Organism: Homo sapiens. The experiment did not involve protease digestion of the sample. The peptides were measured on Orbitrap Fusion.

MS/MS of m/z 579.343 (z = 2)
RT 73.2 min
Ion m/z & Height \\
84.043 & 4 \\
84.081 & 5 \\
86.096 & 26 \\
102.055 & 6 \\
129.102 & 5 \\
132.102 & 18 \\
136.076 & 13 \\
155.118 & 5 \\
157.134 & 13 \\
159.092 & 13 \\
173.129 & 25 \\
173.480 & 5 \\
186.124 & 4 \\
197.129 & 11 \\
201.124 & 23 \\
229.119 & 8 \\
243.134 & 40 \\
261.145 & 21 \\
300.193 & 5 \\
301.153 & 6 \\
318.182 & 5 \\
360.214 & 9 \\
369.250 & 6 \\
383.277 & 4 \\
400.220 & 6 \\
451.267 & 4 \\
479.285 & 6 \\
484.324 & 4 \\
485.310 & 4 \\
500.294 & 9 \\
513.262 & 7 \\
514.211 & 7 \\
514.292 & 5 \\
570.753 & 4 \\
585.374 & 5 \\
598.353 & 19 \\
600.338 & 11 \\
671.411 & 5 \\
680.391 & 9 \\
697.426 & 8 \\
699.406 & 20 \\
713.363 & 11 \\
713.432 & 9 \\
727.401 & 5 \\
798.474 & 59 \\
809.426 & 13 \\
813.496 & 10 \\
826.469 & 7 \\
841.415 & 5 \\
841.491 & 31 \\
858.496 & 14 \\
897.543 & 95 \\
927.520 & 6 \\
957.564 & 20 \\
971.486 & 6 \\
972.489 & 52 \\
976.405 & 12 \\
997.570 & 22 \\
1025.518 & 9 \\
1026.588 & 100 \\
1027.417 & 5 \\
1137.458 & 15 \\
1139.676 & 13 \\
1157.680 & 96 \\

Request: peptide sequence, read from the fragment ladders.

Precursor m/z = 579.343, charge = 2+, neutral mass = 1156.671 Da.

y series (read from the C-terminus; start 19.018, water plus a proton):
y1 132.102: +113.084 = L/I
y2 261.145: +129.043 = E
y3 360.214: +99.069 = V
y ion 858.496: +498.282 = an unassigned stretch
y ion 957.564: +99.068 = V
From the last y ion up to MH+: 200.11 = tentatively L/I + S, or T + V, order unknown

Here is the b series, read from the N-terminus and starting from a proton (1.007):
b2 201.124: +200.117 = tentatively L/I + S, or T + V, order unknown
b3 300.193: +99.069 = V
b5 485.310: +185.117 = tentatively G + K, order unknown
b6 600.338: +115.028 = D
b7 699.406: +99.068 = V
b8 798.474: +99.068 = V
b9 897.543: +99.069 = V
b10 1026.588: +129.045 = E
The last b ion falls 113.08 short of MH+ minus water, which corresponds to L/I

Result: <gap 200.117>V<gap 185.117>DVVVEL, incomplete where a mass is shown. I and L are not distinguished.

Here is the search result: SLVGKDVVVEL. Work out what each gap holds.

200.117 Da is SL, whose residues add up to 200.116.
185.117 Da is GK, whose residues add up to 185.116.
Whole peptide: calculated 1156.670 Da, measured 1156.671.

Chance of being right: 99%
What each peak is:
- 84.081: Imm-K-NH3
- 86.096: Imm-L/I
- 102.055: Imm-E
- 132.102: y1
- 173.129: a2
- 186.124: int(GK)
- 201.124: b2
- 229.119: int(VE)
- 243.134: y2-H2O
- 261.145: y2
- 300.193: b3
- 301.153: int(GKD)
- 360.214: y3
- 400.220: int(VGKD)
- 479.285: y9(2+)
- 485.310: b5
- 600.338: b6
- 671.411: a7
- 699.406: b7
- 798.474: b8
- 858.496: y8
- 897.543: b9
- 957.564: y9
- 1026.588: b10
- 1157.680: parent